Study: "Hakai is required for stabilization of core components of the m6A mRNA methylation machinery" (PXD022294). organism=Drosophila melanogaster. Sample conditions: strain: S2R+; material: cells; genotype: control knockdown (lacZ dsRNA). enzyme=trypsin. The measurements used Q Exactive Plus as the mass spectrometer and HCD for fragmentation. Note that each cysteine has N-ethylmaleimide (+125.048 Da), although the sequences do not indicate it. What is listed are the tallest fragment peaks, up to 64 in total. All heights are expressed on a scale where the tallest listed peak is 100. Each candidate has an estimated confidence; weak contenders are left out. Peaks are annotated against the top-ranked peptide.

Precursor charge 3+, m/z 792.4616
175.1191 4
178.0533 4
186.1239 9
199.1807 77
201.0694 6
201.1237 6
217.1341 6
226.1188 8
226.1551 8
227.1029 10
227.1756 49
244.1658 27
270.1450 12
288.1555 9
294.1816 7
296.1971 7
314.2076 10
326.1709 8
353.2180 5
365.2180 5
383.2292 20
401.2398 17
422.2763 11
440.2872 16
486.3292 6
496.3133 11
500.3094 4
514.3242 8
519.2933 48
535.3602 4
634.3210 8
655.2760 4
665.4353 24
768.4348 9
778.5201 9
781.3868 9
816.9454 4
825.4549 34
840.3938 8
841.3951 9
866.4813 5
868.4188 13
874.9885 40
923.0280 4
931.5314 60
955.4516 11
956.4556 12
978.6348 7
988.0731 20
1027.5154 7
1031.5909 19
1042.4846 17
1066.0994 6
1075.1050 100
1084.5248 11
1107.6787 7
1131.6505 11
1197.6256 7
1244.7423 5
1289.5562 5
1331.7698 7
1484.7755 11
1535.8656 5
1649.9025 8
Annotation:
244.1658	y2 +PK
440.2872	y4 +PV
665.4353	y6 +PK
778.5201	y7 +L
978.6348	y9 +SI
1107.6787	y10 +E
1244.7423	y11 +H
1331.7698	y12 +S
1535.8656	y14 +GF
768.4348	y14++
1649.9025	y15 +N
825.4549	y15++
874.9885	y16++ +V
931.5314	y17++ +L
988.0731	y18++ +I
1031.5909	y19++ +S
1075.1050	y20++ +S
227.1756	b2 +IL
314.2076	b3 +S
401.2398	b4 +S
514.3242	b5 +I
1131.6505	b11
1484.7755	b14 +HES
226.1551	y2-H2O
422.2763	y4-H2O
816.9454	y15-NH3++
866.4813	y16-NH3++
1066.0994	y20-H2O++
296.1971	b3-H2O
383.2292	b4-H2O
496.3133	b5-H2O
199.1807	a2
486.3292	a5
201.1237	internal LS
270.1450	internal LSS-H2O
288.1555	internal LSS
294.1816	internal PVP
Candidate: ILSSILVNGFSHESILPKPVPK (firm, 99%)
Molecular formula: C111H183N27O30; Theoretical neutral mass: 2374.3624 Da; Cleavages seen: 16 of 21; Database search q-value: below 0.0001; Organism: Drosophila melanogaster; Precursor neutral mass: 2374.363 Da; Residues the ladder does not order: G9-F10, P17-K18, P19-V20, P21-K22